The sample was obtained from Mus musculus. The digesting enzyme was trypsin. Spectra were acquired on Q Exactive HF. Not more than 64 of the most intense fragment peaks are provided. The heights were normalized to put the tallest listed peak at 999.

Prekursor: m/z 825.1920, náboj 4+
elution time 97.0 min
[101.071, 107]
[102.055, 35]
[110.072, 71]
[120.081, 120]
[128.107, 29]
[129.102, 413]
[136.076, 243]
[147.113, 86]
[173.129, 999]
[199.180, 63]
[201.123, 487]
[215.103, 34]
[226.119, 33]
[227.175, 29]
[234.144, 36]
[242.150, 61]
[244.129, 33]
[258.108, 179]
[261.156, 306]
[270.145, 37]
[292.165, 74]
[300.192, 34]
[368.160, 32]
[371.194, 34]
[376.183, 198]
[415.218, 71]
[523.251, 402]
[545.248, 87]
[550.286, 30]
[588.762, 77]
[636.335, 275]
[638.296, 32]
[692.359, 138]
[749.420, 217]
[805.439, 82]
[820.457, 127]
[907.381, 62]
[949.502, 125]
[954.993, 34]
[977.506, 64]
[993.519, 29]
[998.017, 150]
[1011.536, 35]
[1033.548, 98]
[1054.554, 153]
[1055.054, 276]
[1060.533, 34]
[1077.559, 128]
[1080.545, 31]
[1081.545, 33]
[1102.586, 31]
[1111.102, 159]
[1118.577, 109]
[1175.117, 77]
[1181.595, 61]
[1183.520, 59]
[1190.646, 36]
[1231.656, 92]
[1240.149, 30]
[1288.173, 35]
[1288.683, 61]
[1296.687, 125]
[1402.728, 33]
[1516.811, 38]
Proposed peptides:
1. SIVDYKPSLDLLEQQHQLIQEALIFDNK - near certain, 99%
Modifications: none
Error: +2.9 ppm
Share of listed intensity explained: 85%
Bonds covered: 18 of 27
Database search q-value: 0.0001
Protein match: Alpha-actinin-4 (Actn4, P57780)
Ion assignments: 147.113 -> y1, 261.156 -> y2, 376.183 -> y3, 523.251 -> y4, 636.335 -> y5, 749.420 -> y6, 820.457 -> y7, 949.502 -> y8, 1077.559 -> y9, 1190.646 -> y10, 977.506 -> y16++, 1296.687 -> y22++, 201.123 -> b2, 300.192 -> b3, 415.218 -> b4, 1118.577 -> b10, 1231.656 -> b11, 998.017 -> b17++, 1054.554 -> b18++, 1111.102 -> b19++, 1175.117 -> b20++, 129.102 -> y1-H2O, 244.129 -> y2-NH3, 1060.533 -> y9-NH3, 1288.173 -> y22-NH3++, 1102.586 -> b19-NH3++, 173.129 -> a2, 199.180 -> int LL-CO, 215.103 -> int VD, 227.175 -> int LL, 242.150 -> int QL, 258.108 -> int EQ, 292.165 -> int YK, 371.194 -> int LEQ, 101.071 -> immonium Q, 102.055 -> immonium E, 110.072 -> immonium H, 120.081 -> immonium F, 136.076 -> immonium Y, 1055.054 -> b18++ isotope, 1288.683 -> y22-NH3++ isotope